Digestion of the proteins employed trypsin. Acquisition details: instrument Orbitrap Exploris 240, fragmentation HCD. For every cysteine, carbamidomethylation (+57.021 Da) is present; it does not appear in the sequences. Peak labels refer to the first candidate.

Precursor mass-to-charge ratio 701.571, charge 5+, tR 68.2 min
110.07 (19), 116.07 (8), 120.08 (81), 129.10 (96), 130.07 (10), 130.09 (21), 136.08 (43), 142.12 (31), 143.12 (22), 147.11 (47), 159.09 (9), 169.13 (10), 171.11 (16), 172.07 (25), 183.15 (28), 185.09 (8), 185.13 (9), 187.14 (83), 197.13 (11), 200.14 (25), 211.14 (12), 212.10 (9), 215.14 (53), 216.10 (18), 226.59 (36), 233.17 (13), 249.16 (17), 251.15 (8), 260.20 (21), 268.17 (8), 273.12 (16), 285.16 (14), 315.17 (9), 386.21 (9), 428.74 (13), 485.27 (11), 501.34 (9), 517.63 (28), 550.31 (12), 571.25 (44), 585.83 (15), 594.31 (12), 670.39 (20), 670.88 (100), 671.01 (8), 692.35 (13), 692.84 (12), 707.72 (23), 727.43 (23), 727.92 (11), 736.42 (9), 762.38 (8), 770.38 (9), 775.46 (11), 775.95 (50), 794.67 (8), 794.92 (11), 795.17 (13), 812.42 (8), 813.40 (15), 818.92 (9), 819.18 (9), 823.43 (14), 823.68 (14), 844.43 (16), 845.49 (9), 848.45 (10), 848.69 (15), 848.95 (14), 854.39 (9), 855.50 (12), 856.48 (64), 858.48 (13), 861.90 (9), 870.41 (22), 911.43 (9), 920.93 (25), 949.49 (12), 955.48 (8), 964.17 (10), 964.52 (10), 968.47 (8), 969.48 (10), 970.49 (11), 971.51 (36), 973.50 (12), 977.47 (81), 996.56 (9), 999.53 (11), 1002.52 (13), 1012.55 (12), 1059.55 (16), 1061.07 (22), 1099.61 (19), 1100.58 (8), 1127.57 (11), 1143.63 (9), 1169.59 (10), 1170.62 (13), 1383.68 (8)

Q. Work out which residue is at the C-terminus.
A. Lysine [K].

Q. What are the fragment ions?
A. 670.88 is y13(2+) | 129.10 is y1-18 | 187.14 is y3(2+) | 120.08 is immonium F | 977.47 is b18(2+) | 856.48 is y8 | 215.14 is b2 | 775.95 is y15(2+) | 147.11 is y1 | 571.25 is int. PGGPFD | 971.51 is y9 | 183.15 is int. PL-28 | 517.63 is y15(3+) | 172.07 is int. NG | 200.14 is int. AK | 707.72 is y21(3+) | 727.43 is y14(2+) | 1061.07 is y21(2+) | 143.12 is int. GL-28 | 130.09 is y1-17 | 260.20 is y2 | 1099.61 is y10 | 110.07 is immonium H | 216.10 is int. TN | 171.11 is int. GL | 273.12 is int. TNG | 585.83 is y11(2+) | 285.16 is int. NGL | 428.74 is y8(2+) | 1170.62 is y11 | 1002.52 is y28(3+) | 692.35 is b12(2+) | 550.31 is y10(2+) | 211.14 is int. PL | 1012.55 is y20(2+) | 197.13 is b2-18 | 964.17 is y27(3+) | 911.43 is b17-17(2+) | 386.21 is b4 | 501.34 is y5 | 185.13 is int. LA | 315.17 is int. AKD | 212.10 is int. PGG | 268.17 is int. PLG | 251.15 is int. LH | 968.47 is b18-18(2+) | 1383.68 is b12

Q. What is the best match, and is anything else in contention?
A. ITNGLDFEDKLHPGGPFDPLGLAKDPEQ[Deamidated]GALLK, 0.95

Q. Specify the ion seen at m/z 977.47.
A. Identity of m/z 977.47: b18(2+) - the first 18 residues (ITNGLDFEDKLHPGGPFD), charge 2+.

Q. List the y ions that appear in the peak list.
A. y1, y2, y3, y5, y8, y9, y10, y11, y13, y14, y15, y20, y21, y27 and y28.

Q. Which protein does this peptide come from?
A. Chlorophyll a-b binding protein CP26, chloroplastic (LHCB5, Q9XF89), residues 190 to 222 (other genes whose proteins hold it: 2).